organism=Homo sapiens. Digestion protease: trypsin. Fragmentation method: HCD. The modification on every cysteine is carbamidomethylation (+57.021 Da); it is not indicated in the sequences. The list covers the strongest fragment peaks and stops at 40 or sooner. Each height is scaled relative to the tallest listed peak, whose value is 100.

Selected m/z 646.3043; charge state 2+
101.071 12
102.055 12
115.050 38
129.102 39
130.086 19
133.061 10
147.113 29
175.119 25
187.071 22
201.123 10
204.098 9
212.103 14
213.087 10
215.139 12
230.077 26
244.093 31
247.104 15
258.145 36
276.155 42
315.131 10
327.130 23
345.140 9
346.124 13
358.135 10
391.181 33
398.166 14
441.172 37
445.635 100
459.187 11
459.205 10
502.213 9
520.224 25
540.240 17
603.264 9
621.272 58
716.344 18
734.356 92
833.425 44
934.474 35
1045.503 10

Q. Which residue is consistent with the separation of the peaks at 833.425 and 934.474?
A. The step is 101.049; threonine (T) has residue mass 101.048 and matches it.

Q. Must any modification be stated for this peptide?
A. Yes, the peptide carries carbamylation on the N-terminus.

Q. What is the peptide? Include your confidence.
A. [Carbamyl]-ADQTVLTEDEK (confidence 99%)

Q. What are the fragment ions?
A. y6 = 734.356, y5 = 621.272, y7 = 833.425, y2 = 276.155, y1-H2O = 129.102, b1 = 115.050, b4-H2O = 441.172, y2-H2O = 258.145, y8 = 934.474, y3 = 391.181, int(DQ) = 244.093, y1 = 147.113, b2 = 230.077, y4 = 520.224, int(DQT-H2O) = 327.130, y1-NH3 = 130.086, y6-H2O = 716.344, b5-H2O = 540.240, int(TED) = 346.124, int(LT) = 215.139, Imm-Q = 101.071, Imm-E = 102.055, b4 = 459.187, b3 = 358.135, y9-NH3 = 1045.503, int(TV) = 201.123, int(LTED) = 459.205, y4-H2O = 502.213, y5-H2O = 603.264, int(DQT) = 345.140